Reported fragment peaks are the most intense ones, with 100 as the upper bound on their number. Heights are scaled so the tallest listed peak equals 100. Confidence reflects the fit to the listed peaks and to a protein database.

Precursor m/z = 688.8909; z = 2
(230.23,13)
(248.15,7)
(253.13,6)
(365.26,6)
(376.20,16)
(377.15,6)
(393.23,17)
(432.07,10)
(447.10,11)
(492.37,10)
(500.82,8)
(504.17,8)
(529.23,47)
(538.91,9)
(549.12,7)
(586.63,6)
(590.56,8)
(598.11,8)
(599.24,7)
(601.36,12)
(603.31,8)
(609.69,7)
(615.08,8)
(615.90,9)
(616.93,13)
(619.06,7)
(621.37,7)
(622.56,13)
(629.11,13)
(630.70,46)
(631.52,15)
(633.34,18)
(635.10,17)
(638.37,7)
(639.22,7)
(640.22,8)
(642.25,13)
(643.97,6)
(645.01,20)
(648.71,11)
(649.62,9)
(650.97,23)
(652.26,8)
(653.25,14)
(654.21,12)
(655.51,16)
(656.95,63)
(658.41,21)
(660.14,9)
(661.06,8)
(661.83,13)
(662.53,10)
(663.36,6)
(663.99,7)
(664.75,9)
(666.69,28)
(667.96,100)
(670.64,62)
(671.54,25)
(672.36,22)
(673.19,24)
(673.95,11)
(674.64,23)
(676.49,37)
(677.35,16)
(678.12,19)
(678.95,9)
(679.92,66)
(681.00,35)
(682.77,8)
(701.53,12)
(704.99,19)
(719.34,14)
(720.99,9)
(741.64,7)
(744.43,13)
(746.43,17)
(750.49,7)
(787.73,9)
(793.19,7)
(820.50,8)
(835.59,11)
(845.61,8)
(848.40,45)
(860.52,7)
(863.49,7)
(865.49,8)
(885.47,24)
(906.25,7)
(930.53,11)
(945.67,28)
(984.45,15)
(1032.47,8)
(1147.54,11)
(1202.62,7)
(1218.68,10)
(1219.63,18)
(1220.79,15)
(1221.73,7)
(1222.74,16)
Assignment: [TMT6plex]-YVGK[Acetyl]EPSGLR, probability 99%
Theoretical neutral mass: 1375.7663 Da
Source protein: Glutaminase kidney isoform, mitochondrial (GLS, O94925)
Residues: 308-317
Measured neutral mass: 1375.767 Da
Explained peaks:
- a1, 365.26
- b1, 393.23
- y4, 432.07
- b2, 492.37
- y5, 529.23
- b3, 549.12
- y6-H2O, 640.22
- y6, 658.41
- parent-H2O++, 679.92
- b4-H2O, 701.53
- b4, 719.34
- b5, 848.40
- y8, 885.47
- b6, 945.67
- y9, 984.45
- b7, 1032.47
- b9, 1202.62

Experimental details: The material is from Homo sapiens. Conditions of this sample: material: cells; health: high grade serous ovarian cancer; extract: acetyl-lysine peptide enrichment (acetylome); multiplexed conditions: cell line pairs (platinum-sensitive and resistant), carboplatin 8 h, 24 h or vehicle, plus bridge channel. The proteins were cleaved with trypsin. Note that the data were acquired on Orbitrap Fusion with CID fragmentation. Expect fragment mass errors of up to 0.5 m/z.